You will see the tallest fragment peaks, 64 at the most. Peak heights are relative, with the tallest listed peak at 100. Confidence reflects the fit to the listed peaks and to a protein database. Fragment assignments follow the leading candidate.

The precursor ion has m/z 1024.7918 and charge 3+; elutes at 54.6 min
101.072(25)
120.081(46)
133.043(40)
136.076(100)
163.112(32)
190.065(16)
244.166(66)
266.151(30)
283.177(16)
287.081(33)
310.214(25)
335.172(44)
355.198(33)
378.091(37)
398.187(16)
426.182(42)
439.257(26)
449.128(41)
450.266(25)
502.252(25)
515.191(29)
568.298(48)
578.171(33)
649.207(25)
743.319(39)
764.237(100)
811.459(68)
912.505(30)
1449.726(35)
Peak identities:
imm(Y) 136.076
b6 764.237
y7 811.459
y2 244.166
PLVEE internal 568.298
imm(F) 120.081
PPAC[Carbamidomethyl] internal 426.182
b3 449.128
imm(C(cam)) 133.043
b2 378.091
y12 1449.726
b4 578.171
y3-H2O 355.198
PPA internal 266.151
y8 912.505
PLVE internal 439.257
imm(Q) 101.072
b5 649.207
y4 502.252
PLV internal 310.214
a1 190.065
Proposed peptides:
1. [Carbamidomethyl]-C[Carbamidomethyl]C[Carbamidomethyl]AEADPPAC[Carbamidomethyl]YATVFDQFTPLVEEPK (confidence 0.40)

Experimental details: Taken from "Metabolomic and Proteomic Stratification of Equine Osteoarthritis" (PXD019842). The biological material was derived from Equus caballus. Sample details: material: synovial fluid; extract: native (no depletion). Enzymatic digestion was performed using trypsin. The mass spectrometer used for acquisition was Q Exactive.